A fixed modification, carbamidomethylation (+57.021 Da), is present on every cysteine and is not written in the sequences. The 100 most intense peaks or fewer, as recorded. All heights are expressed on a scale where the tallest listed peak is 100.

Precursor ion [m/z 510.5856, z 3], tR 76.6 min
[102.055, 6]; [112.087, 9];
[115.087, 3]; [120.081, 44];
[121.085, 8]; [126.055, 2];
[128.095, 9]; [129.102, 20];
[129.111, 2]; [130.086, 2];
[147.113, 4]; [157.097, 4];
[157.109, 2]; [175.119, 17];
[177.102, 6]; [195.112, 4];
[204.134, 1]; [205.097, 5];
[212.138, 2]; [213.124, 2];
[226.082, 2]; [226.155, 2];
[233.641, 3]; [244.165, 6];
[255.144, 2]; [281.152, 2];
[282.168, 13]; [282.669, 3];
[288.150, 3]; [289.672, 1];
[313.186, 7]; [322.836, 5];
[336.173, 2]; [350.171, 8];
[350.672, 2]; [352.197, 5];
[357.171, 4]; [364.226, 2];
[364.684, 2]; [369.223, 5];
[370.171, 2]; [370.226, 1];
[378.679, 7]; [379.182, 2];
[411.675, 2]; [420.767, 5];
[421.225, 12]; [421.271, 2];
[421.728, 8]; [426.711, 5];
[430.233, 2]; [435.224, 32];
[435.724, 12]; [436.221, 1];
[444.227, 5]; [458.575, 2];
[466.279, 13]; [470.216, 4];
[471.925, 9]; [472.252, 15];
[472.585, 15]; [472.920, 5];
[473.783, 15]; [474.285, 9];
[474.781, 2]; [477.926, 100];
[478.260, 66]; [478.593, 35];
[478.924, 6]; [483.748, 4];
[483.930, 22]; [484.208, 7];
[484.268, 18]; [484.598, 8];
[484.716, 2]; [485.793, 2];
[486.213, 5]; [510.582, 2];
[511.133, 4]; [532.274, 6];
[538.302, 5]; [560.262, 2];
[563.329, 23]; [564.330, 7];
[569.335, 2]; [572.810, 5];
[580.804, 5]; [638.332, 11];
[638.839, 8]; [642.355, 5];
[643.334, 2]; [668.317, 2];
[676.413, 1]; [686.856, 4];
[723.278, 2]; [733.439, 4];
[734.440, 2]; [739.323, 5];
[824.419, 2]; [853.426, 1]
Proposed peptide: RMS[Phospho]EGRGLPPPPR, confident
PTMs: phosphorylation on S3; Precursor mass error: +1.0 ppm; Intensity explained: 60%; Cleavages seen: 9 of 12; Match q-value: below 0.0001; Measured neutral mass: 1528.735 Da
Fragment assignments:
imm. E	102.055
imm. R-NH3	112.087
a1	129.111
y1-H2O	157.109
y1	175.119
internal PP	195.112
y4(2+)	233.641
y2-NH3	255.144
y5(2+)	282.168
y5(2+) iso1	282.669
b2	288.150
b6-H3PO4(2+)	350.171
b6-H3PO4(2+) iso1	350.672
y3-NH3	352.197
b3-H3PO4	357.171
y3	369.223
y3 iso1	370.226
b7-H3PO4(2+)	378.679
b7-H3PO4(2+) iso1	379.182
b8-H3PO4(2+)	435.224
b8-H3PO4(2+) iso1	435.724
y4	466.279
y9(2+)	473.783
y9(2+) iso1	474.285
p-H3PO4(3+)	477.926
p-H3PO4(3+) iso1	478.260
p-H3PO4(3+) iso2	478.593
p-H3PO4(3+) iso3	478.924
b9-H3PO4(2+)	483.748
b8(2+)	484.208
b4-H3PO4	486.213
p(3+)	510.582
b10-H3PO4(2+)	532.274
y10(2+)	538.302
y5	563.329
y5 iso1	564.330
y11-H3PO4(2+)	572.810
b11-H3PO4(2+)	580.804
y12-H3PO4(2+)	638.332
y12-H3PO4(2+) iso1	638.839
y6	676.413
y7	733.439
y7 iso1	734.440

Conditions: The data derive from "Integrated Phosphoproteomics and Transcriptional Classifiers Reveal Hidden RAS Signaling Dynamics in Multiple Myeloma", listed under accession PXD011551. The sample comes from Homo sapiens. Conditions of this sample: health: multiple myeloma; strain: AMO-1; extract: phosphopeptide enrichment (Fe3+-IMAC). Proteins were cut into peptides with trypsin. Setup: Q Exactive Plus, HCD.